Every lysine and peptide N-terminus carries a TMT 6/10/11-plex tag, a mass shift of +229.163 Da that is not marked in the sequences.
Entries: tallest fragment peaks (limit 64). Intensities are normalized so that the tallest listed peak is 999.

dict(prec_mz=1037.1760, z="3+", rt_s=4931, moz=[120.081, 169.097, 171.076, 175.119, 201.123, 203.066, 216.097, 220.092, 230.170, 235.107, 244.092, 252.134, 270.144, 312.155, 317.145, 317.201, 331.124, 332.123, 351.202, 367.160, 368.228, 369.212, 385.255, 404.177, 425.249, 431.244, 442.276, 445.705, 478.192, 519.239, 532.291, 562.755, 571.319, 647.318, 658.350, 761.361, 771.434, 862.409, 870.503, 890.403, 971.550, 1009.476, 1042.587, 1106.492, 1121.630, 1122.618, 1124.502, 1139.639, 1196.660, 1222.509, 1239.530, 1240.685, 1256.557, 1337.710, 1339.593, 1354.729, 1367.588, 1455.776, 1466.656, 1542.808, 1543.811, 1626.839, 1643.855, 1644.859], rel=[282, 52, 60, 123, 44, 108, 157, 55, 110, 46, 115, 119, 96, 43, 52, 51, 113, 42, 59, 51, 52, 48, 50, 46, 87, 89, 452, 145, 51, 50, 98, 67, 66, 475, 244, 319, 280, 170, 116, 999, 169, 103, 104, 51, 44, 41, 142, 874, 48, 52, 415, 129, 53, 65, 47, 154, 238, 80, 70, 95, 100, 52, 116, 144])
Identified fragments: 120.081 immonium F; 169.097 int PA; 175.119 y(1); 201.123 int VT; 203.066 int SD; 216.097 int NT; 230.170 whole tag; 235.107 int FS; 244.092 int NE; 252.134 int TPA-18; 270.144 int TPA; 317.145 int TNT; 317.201 b(1); 331.124 int NTD; 368.228 y(3)-17; 369.212 int PATV; 385.255 y(3); 404.177 int TSTN; 425.249 y(4)-17; 431.244 b(2); 442.276 y(4); 478.192 int NEFS; 532.291 b(3); 571.319 y(5); 647.318 b(4); 658.350 y(6); 761.361 b(5); 771.434 y(7); 862.409 a(6); 870.503 y(8); 890.403 b(6); 971.550 y(9); 1042.587 y(10); 1106.492 b(8)-18; 1121.630 y(11)-18; 1122.618 y(11)-17; 1124.502 b(8); 1139.639 y(11); 1222.509 b(9)-17; 1239.530 b(9); 1240.685 y(12); 1337.710 y(13)-17; 1339.593 a(10); 1354.729 y(13); 1367.588 b(10); 1455.776 y(14); 1466.656 b(11); 1542.808 y(15); 1543.811 y(15) 13C; 1626.839 y(16)-17; 1643.855 y(16); 1644.859 y(16) 13C
Match: SNTDNEFSDQVTSTNTPATVLSEGPIR
How sure: 0.99
Chemical formula: C127[13C]4H210N35[15N]O51
Calculated monoisotopic mass: 3108.5050 Da
Bonds covered: 24 of 26
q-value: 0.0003
Protein: Eukaryotic translation initiation factor 4G1, isoform B (eIF4G1, A8DZ29)
Position in protein: 499-525
Organism: Drosophila melanogaster
Measured neutral mass: 3108.506 Da
Stretches of unproven order: F7-S8, P25-I26

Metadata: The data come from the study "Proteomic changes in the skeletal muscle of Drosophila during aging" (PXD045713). The sample was obtained from Drosophila melanogaster. Sample conditions: run type: fraction series; strain: w1118; material: thorax (skeletal muscle), male; mixed conditions: age 1 week and 8 weeks; fraction: 3. The peptides result from digestion with trypsin. MS/MS on Orbitrap Fusion, fragmentation by HCD.